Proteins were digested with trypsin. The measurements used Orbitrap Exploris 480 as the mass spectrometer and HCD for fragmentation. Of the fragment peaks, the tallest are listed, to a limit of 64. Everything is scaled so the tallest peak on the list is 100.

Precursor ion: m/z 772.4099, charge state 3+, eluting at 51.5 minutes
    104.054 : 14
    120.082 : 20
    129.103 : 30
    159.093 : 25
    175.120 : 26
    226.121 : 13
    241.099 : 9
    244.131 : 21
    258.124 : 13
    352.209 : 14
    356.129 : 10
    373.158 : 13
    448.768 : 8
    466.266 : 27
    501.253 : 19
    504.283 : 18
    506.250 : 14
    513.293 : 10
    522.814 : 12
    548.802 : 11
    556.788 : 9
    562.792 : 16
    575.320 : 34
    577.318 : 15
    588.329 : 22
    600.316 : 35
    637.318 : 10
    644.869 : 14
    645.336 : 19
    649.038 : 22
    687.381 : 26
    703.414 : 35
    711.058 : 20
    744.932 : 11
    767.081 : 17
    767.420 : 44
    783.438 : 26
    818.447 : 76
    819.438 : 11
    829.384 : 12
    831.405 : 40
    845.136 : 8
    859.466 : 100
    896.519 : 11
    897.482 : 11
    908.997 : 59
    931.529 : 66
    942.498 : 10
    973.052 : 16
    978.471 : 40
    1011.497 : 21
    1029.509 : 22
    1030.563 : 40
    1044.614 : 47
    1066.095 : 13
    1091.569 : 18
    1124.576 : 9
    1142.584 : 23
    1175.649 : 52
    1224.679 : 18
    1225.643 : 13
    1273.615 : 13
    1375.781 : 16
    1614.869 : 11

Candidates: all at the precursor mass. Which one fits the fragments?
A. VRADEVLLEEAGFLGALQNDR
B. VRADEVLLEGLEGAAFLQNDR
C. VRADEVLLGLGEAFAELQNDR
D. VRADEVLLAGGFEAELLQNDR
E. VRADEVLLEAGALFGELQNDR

E, VRADEVLLEAGALFGELQNDR.

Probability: 99%
Peak assignments:
y8	978.47
y7	831.41
b7	783.44
y1	175.12
imm(F)	120.08
y5	645.34
b12	1224.68
y9	1091.57
b9-H2O++	504.28
b11++	577.32
y12-NH3	1273.62
b8	896.52
b10++	548.80
y12-NH3++	637.32
b9++	513.29
b8++	448.77
Probably co-isolated: WADKVGGDISIMLLDKASLER (3+, m/z 773.08): b2 258.12, b4 501.25, y5 575.32, b5 600.32, y6 703.41, y7 818.45, y8 931.53, b10 1029.51, y9 1044.61, y10 1175.65, y12 1375.78